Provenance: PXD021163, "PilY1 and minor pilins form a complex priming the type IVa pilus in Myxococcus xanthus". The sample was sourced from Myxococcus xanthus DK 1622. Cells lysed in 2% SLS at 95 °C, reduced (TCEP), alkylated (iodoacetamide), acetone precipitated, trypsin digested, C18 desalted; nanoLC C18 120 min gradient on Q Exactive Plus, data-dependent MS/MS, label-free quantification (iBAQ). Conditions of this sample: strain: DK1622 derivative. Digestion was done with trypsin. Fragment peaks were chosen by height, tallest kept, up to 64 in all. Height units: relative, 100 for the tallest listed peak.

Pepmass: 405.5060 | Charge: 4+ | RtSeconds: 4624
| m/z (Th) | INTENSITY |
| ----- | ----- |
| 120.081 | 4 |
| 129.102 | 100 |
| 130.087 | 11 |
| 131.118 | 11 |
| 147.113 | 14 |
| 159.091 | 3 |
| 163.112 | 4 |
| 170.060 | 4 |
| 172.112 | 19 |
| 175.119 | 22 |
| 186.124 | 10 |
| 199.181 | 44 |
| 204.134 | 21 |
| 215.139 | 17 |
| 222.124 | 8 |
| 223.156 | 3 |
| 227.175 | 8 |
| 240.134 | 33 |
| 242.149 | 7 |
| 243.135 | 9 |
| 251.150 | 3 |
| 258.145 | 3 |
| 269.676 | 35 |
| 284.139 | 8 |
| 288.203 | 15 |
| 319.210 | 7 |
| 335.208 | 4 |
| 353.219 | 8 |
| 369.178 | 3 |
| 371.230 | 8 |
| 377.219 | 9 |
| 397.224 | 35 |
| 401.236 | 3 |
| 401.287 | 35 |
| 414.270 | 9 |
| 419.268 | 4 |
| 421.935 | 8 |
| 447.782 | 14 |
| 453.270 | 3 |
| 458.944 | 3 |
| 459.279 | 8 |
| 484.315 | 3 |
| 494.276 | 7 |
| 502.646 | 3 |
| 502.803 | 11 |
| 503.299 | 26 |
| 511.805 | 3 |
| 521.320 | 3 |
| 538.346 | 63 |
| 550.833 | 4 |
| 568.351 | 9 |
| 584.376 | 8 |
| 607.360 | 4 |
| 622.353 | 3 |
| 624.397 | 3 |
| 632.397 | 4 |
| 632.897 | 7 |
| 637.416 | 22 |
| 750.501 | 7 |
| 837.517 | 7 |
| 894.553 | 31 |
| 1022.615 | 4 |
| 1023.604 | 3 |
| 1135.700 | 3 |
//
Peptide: LLEKLQGSLVHLLR
Posterior probability: 99%
Modified residues: none
Monoisotopic mass: 1617.9930 Da
Precursor error: +1.2 ppm
Share of listed intensity explained: 58%
Bond coverage: 13 of 13
Source protein: histidine kinase (MXAN_6029, Q1CZK9)
Protein positions: 300-313
Species: Myxococcus xanthus
Neutral mass: 1617.995 Da
Order not fixed by the main ion series: none
Peak assignments:
m/z 175.12: y(1)
m/z 199.18: a(2)
m/z 215.14: internal-LE-CO
m/z 223.16: internal-HL-CO
m/z 227.18: b(2)
m/z 240.13: internal-EK-H2O
m/z 242.15: internal-LQ
m/z 243.14: internal-LE
m/z 251.15: internal-HL
m/z 258.15: internal-EK
m/z 269.68: y(4)^2
m/z 288.20: y(2)
m/z 319.21: y(5)^2
m/z 353.22: internal-LEK-H2O
m/z 371.23: internal-LEK
m/z 401.29: y(3)
m/z 419.27: y(7)^2
m/z 421.94: y(11)^3
m/z 447.78: y(8)^2
m/z 484.32: b(4)
m/z 502.65: y(13)^3
m/z 502.80: y(9)-H2O^2
m/z 503.30: y(9)-NH3^2
m/z 511.81: y(9)^2
m/z 521.32: y(4)-NH3
m/z 538.35: y(4)
m/z 568.35: y(10)^2
m/z 632.40: y(11)^2
m/z 637.42: y(5)
m/z 750.50: y(6)
m/z 894.55: y(8)
m/z 1022.62: y(9)
m/z 1135.70: y(10)